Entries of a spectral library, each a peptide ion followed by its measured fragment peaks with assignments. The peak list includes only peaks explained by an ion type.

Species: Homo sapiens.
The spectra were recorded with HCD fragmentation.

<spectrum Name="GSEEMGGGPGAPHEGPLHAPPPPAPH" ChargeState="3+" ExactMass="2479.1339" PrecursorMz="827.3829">
<mz_values>110.071 127.050 156.077 235.119 241.081 253.129 256.092 259.092 266.149 274.102 346.122 356.691 363.203 375.148 385.134 403.145 421.223 460.254 518.272 534.188 615.323 687.235 712.377 775.896 783.413 811.415 821.387 821.711 849.369 875.882 884.893 888.453 912.349 916.959 930.360 945.469 973.983 1039.505 1114.509 1187.629 1298.660 1550.792 1768.753</mz_values>
<intensity_values>0.137 0.061 0.225 0.470 0.066 0.749 0.155 0.139 0.052 0.081 0.047 0.159 0.123 0.050 0.096 0.172 0.090 0.272 0.450 0.054 0.336 0.074 1.000 0.374 0.161 0.053 0.055 0.052 0.139 0.057 0.179 0.283 0.063 0.131 0.065 0.127 0.469 0.147 0.160 0.079 0.071 0.056 0.095</intensity_values>
<label>"imm(H)" "b2-H2O" "y1" "y2-H2O" "internal EE-H2O" "y2" "b3-H2O" "internal EE" "internal APP" "b3" "internal SEE" "y7++" "internal APPP" "a4" "b4-H2O" "b4" "y4" "internal PPPPA" "y5" "b5" "y6" "b8-H2O" "y7" "y15++" "y8" "y16++" "parent-H2O+++" "parent-NH3+++" "b18++" "b19-H2O++" "b19++" "y18++" "b11-H2O" "y19++" "b11" "y20++" "y21++" "y22++" "b24++" "y12" "y13-H2O" "y15" "b19"</label>
</spectrum>
Estimated probability: 0.99